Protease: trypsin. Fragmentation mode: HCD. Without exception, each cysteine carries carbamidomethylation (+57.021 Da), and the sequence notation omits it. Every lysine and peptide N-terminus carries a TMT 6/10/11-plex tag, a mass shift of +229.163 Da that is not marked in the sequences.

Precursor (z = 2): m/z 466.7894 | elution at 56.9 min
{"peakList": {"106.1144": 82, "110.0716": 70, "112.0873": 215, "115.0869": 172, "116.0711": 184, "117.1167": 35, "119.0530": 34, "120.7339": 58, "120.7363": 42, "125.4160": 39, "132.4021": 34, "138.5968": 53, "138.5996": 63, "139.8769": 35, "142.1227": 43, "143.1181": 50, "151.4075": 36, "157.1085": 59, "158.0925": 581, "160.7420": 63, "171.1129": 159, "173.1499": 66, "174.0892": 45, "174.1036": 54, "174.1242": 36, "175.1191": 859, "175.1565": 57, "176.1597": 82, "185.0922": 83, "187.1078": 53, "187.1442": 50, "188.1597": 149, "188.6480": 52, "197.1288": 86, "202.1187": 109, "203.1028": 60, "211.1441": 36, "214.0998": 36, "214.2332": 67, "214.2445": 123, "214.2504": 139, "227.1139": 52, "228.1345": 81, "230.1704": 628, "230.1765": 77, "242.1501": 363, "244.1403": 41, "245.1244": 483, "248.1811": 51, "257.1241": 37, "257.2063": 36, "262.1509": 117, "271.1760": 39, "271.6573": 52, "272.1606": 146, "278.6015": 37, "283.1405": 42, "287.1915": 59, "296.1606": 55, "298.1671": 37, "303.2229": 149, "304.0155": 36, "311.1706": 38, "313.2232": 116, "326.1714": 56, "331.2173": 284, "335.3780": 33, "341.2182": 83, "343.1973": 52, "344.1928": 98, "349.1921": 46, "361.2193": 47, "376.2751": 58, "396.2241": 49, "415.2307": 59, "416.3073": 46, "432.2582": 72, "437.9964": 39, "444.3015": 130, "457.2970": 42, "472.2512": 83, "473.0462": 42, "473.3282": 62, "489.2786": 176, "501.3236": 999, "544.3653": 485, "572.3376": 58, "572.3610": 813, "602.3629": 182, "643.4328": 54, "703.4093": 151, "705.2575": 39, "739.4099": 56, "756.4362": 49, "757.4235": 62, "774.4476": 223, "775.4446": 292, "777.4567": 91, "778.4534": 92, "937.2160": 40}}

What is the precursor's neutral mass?
M = (m/z − 1.00728) × 2 = 931.564 Da.

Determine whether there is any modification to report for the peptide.
Nope.

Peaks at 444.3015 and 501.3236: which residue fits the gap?
The spacing of 57.0221 matches glycine (G), whose residue mass is 57.0215.

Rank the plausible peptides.
TLGAVSR
Match probability: 0.99

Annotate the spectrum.
b3 = 501.3236, y1 = 175.1191, b4 = 572.3610, whole tag = 230.1704, y1-17 = 158.0925, a4 = 544.3653, y2-17 = 245.1244, int. LGA = 242.1501, b1 = 331.2173, imm(R-17) = 112.0873, y6 = 602.3629, y5 = 489.2786, int. LG = 171.1129, a1 = 303.2229, b2 = 444.3015, y2 = 262.1509, y3-17 = 344.1928, int. LGAV = 341.2182, y5-17 = 472.2512, int. GAV = 228.1345, y4 = 432.2582, a3 = 473.3282, y1-18 = 157.1085, y4-17 = 415.2307, int. VS = 187.1078, int. LG-28 = 143.1181, y3 = 361.2193, a2 = 416.3073, y2-18 = 244.1403

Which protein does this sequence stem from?
Integrator complex subunit 7 (defl, Q9VT41), residues 127 to 133.

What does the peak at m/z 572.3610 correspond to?
For m/z 572.3610, the assignment is b4: the first 4 residues (TLGA), charge 1+.